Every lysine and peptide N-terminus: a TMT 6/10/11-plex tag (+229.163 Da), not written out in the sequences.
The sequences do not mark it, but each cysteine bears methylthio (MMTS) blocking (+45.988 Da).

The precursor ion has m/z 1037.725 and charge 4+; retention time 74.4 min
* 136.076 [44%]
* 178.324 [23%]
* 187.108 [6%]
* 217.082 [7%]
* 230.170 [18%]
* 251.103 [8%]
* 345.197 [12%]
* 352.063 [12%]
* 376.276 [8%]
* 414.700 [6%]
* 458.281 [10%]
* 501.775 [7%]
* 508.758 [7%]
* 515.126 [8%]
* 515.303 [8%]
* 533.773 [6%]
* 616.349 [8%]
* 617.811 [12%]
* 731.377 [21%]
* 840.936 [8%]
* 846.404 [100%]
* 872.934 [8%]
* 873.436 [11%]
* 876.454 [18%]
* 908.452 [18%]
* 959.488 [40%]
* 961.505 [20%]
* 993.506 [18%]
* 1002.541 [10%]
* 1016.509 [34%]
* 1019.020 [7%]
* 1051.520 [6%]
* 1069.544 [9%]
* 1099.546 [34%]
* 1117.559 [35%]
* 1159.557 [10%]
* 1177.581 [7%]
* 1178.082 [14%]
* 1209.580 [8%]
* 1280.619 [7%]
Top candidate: DLGTDDLGTYSCDVTDTDGIASSYLIDEEEM(ox)KR (confidence 90%)
Modified residues: oxidation on M31
Formula: C167[13C]8H277N39[15N]2O68S3
Calculated mass: 4146.8849 Da
Matched intensity: 86%
Bond coverage: 15 of 32
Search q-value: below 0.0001
Observed mass: 4146.871 Da
Stretches of unproven order: S11-V14, T15-D18, G19-I20, S22-D27, E28-R33
Peak assignments: imm(Y) 136.08 | internal-TD 217.08 | whole tag 230.17 | internal-YS 251.10 | b1 345.20 | internal-SCD 352.06 | b2 458.28 | y6-64^2 501.78 | internal-YSCD 515.13 | b3 515.30 | y6^2 533.77 | b4 616.35 | b5 731.38 | y12-64^2 840.94 | b6 846.40 | y12^2 872.93 | y12^2 iso1 873.44 | y13-64^2 876.45 | y13^2 908.45 | b7 959.49 | y15-64^2 961.51 | y15^2 993.51 | y6-64 1002.54 | b8 1016.51 | b9-18 1099.55 | b9 1117.56 | y19-64^2 1177.58 | y19-64^2 iso1 1178.08 | y19^2 1209.58 | b10 1280.62

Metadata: The biological source of the sample is Mus musculus. Experimental condition: strain: C57BL/6J; material: quadriceps muscle; extract: TiO2 phosphopeptide enrichment (acetyl-lysine flow-through); sex: male; mixed groups: young, aged, aged + Corylin, pooled reference. The sample was digested using trypsin. What were the spectra measured on? Orbitrap Fusion Lumos.